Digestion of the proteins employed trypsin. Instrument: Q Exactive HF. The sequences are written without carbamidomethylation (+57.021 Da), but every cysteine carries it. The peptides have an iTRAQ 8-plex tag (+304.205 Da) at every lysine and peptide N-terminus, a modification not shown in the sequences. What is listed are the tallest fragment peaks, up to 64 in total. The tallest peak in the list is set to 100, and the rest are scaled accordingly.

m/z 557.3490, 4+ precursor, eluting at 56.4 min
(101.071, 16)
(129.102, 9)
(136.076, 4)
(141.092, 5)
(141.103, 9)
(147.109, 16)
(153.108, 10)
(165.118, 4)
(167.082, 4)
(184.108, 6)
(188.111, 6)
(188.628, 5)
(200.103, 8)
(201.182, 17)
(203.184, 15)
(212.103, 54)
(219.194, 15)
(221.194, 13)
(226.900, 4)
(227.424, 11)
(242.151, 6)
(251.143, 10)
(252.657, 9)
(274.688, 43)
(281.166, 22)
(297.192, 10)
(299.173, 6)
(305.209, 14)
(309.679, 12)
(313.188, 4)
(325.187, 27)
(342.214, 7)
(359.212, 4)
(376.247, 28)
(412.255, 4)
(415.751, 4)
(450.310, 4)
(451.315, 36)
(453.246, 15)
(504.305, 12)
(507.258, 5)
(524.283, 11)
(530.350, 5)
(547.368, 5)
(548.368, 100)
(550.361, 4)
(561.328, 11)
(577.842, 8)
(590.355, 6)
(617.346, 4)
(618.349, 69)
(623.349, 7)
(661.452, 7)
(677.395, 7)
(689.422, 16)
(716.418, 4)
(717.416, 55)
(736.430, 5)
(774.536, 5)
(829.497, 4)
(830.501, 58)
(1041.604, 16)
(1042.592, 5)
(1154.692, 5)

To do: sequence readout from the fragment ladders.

The precursor appears at m/z 557.3490 with charge 4+; its neutral mass is 2225.367 Da.

y series, C-terminal residue first, counted from water plus a proton (19.018):
y1 451.315: +432.297 = K(+304.21)
y2 548.368: +97.053 = P
y3 661.452: +113.084 = L/I
y4 774.536: +113.084 = L/I
From the last y ion to the intact peptide (MH+): 1451.84 = an open gap

The b series is read from the N-terminus and starts from a proton (1.007):
b1 376.247: +375.240 = A with the terminal +304.21
b2 504.305: +128.058 = Q
b3 561.328: +57.023 = G
b4 618.349: +57.021 = G
b5 717.416: +99.067 = V
b6 830.501: +113.085 = L/I
b8 1041.604: +211.103 = a gap (could be N + P, in either order)

Between the cleavages of b 1041.604 and y 774.536, by the precursor mass: 411.24 = an open gap

These singly charged ions give only part of the sequence: AQGGVL[211.103 Da][411.24 Da]LLPK. L = Leu or Ile.

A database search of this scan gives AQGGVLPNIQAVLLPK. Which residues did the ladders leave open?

The gap of 211.103 is PN, calculated 211.096.
The gap of 411.24 is IQAV, calculated 411.248.
Its calculated mass is 2225.372 Da, and the precursor gives 2225.367.

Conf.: 99%
Fragment annotation: 101.071 Imm-Q; 184.108 int. PN-CO; 200.103 int. QA; 212.103 int. PN; 242.151 int. IQ; 274.688 y2++; 305.209 intact tag; 313.188 int. IQA; 325.187 int. LPN; 376.247 b1; 412.255 int. IQAV; 451.315 y1; 453.246 int. PNIQ; 504.305 b2; 524.283 int. PNIQA; 548.368 y2; 561.328 b3; 590.355 a4; 618.349 b4; 623.349 int. PNIQAV; 661.452 y3; 689.422 a5; 717.416 b5; 774.536 y4; 830.501 b6; 1041.604 b8